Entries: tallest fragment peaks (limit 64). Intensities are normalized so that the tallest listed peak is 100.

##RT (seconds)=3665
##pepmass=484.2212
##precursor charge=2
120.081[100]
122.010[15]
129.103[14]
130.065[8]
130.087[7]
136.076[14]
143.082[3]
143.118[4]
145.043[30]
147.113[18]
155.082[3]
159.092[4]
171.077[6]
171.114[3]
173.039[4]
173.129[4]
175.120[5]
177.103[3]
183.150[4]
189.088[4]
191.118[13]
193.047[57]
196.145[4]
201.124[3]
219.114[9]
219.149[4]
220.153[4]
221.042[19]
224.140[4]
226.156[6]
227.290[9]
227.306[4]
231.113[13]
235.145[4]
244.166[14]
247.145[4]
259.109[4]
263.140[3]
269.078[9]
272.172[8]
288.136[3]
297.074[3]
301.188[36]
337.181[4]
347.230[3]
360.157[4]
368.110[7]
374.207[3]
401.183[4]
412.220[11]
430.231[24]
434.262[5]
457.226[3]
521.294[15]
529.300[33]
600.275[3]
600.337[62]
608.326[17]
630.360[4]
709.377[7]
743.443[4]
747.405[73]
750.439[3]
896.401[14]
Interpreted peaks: y1 (147.113); y2 (244.166); y3 (301.188); y4 (430.231); y5 (529.300); y6 (600.337); y7 (747.405); y7(2+) (374.207); y8 (896.401); b2 (221.042); b3 (368.110); y1-H2O (129.103); y1-NH3 (130.087); y2-H2O (226.156); y4-H2O (412.220); a2 (193.047); int AV-CO (143.118); int GP (155.082); int AV (171.114); int FA-CO (191.118); int FA (219.114); int C(mmts)F-CO (269.078); int C(mmts)F (297.074); immonium F (120.081)
Possible identities:
1. AC(mmts)FAVEGPK, 0.99
Calculated mass: 966.4303 Da | Error: -2.5 ppm | Intensity explained: 68% | Bonds covered: 8 of 8 | Residues whose order the peaks leave open: none

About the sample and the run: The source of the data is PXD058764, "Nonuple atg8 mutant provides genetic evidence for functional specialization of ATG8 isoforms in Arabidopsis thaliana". The biological material was derived from Arabidopsis thaliana. Recorded for this sample: strain: Col-0; material: seedlings, 7-day-old; extract: streptavidin pull-down of biotinylated proteins, on-bead trypsin digest. The digest was prepared with trypsin. Spectra from Orbitrap Exploris 480, fragmentation method HCD.